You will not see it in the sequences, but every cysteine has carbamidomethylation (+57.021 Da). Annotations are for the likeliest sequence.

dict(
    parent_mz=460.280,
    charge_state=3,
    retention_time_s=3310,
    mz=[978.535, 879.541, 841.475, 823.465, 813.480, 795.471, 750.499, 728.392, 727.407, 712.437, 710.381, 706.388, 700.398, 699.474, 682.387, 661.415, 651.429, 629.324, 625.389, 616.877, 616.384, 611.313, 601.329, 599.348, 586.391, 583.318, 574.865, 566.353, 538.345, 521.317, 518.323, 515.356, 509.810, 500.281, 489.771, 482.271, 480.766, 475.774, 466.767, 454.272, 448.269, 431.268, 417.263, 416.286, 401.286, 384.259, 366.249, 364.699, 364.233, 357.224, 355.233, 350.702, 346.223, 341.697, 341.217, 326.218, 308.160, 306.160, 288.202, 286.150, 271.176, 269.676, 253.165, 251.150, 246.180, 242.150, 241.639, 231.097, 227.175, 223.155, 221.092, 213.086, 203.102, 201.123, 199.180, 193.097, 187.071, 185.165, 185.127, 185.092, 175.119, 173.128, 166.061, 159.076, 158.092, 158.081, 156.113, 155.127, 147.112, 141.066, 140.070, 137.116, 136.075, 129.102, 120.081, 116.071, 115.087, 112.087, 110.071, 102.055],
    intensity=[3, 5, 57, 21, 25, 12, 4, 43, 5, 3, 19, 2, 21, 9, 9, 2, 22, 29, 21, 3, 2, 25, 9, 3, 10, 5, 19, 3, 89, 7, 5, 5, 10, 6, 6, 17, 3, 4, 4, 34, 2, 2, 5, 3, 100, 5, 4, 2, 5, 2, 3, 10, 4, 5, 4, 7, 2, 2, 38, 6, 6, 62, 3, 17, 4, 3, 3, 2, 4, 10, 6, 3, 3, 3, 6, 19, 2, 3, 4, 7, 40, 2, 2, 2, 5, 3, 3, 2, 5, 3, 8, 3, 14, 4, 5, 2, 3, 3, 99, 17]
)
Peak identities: 175.119 is y_1, 288.202 is y_2, 401.286 is y_3, 538.345 is y_4, 269.676 is y_4(2+), 651.429 is y_5, 326.218 is y_5(2+), 750.499 is y_6, 879.541 is y_7, 518.323 is y_8(2+), 574.865 is y_9(2+), 625.389 is y_10(2+), 417.263 is y_10(3+), 231.097 is b_2, 500.281 is b_4, 629.324 is b_5, 728.392 is b_6, 364.699 is b_6(2+), 841.475 is b_7, 978.535 is b_8, 489.771 is b_8(2+), 158.092 is y_1-NH3, 271.176 is y_2-NH3, 384.259 is y_3-NH3, 521.317 is y_4-NH3, 431.268 is y_7-H2O(2+), 509.810 is y_8-NH3(2+), 566.353 is y_9-NH3(2+), 616.384 is y_10-H2O(2+), 616.877 is y_10-NH3(2+), 213.086 is b_2-H2O, 482.271 is b_4-H2O, 241.639 is b_4-H2O(2+), 611.313 is b_5-H2O, 306.160 is b_5-H2O(2+), 710.381 is b_6-H2O, 823.465 is b_7-H2O, 480.766 is b_8-H2O(2+), 102.055 is a_1, 203.102 is a_2, 601.329 is a_5, 700.398 is a_6, 813.480 is a_7, 454.272 is p-H2O(3+), 199.180 is internal LL-CO, 223.155 is internal LH-CO, 227.175 is internal LL, 251.150 is internal LH, 286.150 is internal RE, 364.233 is internal LHL, 110.071 is imm(H), 112.087 is imm(R-NH3)
Ranked matches:
  ETLREVLHLLR | 90%
Monoisotopic mass: 1377.8092 Da; Bond coverage: 10 of 10; Organism: Homo sapiens; Observed mass: 1377.818 Da

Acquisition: The biological source of the sample is Homo sapiens. Conditions of this sample: strain: HEK293; material: cells; extract: total proteome; method: SILAC labelling; fraction: 03. Digestion of the proteins employed trypsin. Fragmented by HCD.